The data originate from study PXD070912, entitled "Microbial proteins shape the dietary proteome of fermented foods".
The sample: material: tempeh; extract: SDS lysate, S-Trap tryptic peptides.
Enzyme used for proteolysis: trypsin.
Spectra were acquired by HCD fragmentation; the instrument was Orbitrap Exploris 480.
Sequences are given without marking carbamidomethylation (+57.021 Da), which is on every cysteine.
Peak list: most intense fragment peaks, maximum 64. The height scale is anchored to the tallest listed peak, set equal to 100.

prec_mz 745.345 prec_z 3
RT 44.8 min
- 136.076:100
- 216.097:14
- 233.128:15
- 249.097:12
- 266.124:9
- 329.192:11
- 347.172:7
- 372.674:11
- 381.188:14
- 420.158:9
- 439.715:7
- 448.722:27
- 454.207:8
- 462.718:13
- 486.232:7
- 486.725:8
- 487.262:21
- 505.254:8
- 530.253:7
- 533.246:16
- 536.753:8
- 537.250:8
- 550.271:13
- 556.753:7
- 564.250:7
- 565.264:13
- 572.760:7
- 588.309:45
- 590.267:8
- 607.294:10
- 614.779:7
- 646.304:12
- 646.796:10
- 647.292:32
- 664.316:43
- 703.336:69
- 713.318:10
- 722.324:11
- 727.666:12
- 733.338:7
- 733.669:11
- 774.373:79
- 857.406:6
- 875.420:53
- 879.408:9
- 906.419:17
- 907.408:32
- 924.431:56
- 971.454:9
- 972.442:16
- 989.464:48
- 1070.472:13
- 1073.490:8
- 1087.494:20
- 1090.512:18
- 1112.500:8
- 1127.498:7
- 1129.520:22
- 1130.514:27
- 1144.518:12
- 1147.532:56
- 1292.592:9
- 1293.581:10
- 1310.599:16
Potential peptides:
* QHGNIGGPYYGTNTADTGTGPR - firm, 99%
Theoretical neutral mass: 2233.0148 Da
Share of listed intensity explained: 88%
Backbone bonds with an ion: 15 of 21
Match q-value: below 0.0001
Measured neutral mass: 2233.013 Da
Stretches of unproven order: Q1-H2, G3-I5, G18-T19, G20-R22
Identified fragments:
- 136.076:100 [immonium Y]
- 216.097:14 [internal TN]
- 233.128:15 [n/a]
- 249.097:12 [b2-NH3]
- 266.124:9 [b2]
- 329.192:11 [y3]
- 347.172:7 [n/a]
- 372.674:11 [b8-NH3^2]
- 381.188:14 [b8^2]
- 420.158:9 [b4-NH3]
- 439.715:7 [n/a]
- 448.722:27 [n/a]
- 454.207:8 [b9-NH3^2]
- 462.718:13 [b9^2]
- 486.232:7 [y10-H2O^2]
- 486.725:8 [y10-NH3^2]
- 487.262:21 [y5]
- 505.254:8 [n/a]
- 530.253:7 [n/a]
- 533.246:16 [b5-NH3]
- 536.753:8 [y11-H2O^2]
- 537.250:8 [y11-NH3^2]
- 550.271:13 [b5]
- 556.753:7 [n/a]
- 564.250:7 [b11-NH3^2]
- 565.264:13 [y12-H2O^2]
- 572.760:7 [b11^2]
- 588.309:45 [y6]
- 590.267:8 [b6-NH3]
- 607.294:10 [b6]
- 614.779:7 [n/a]
- 646.304:12 [b7-H2O]
- 646.796:10 [y13-H2O^2]
- 647.292:32 [b7-NH3]
- 664.316:43 [b7]
- 703.336:69 [y7]
- 713.318:10 [n/a]
- 722.324:11 [b14-NH3^2]
- 727.666:12 [n/a]
- 733.338:7 [n/a]
- 733.669:11 [n/a]
- 774.373:79 [y8]
- 857.406:6 [y9-H2O]
- 875.420:53 [y9]
- 879.408:9 [n/a]
- 906.419:17 [b9-H2O]
- 907.408:32 [b9-NH3]
- 924.431:56 [b9]
- 971.454:9 [y10-H2O]
- 972.442:16 [y10-NH3]
- 989.464:48 [y10]
- 1070.472:13 [b10-NH3]
- 1073.490:8 [y11-NH3]
- 1087.494:20 [b10]
- 1090.512:18 [y11]
- 1112.500:8 [n/a]
- 1127.498:7 [b11-NH3]
- 1129.520:22 [y12-H2O]
- 1130.514:27 [y12-NH3]
- 1144.518:12 [b11]
- 1147.532:56 [y12]
- 1292.592:9 [y13-H2O]
- 1293.581:10 [n/a]
- 1310.599:16 [y13]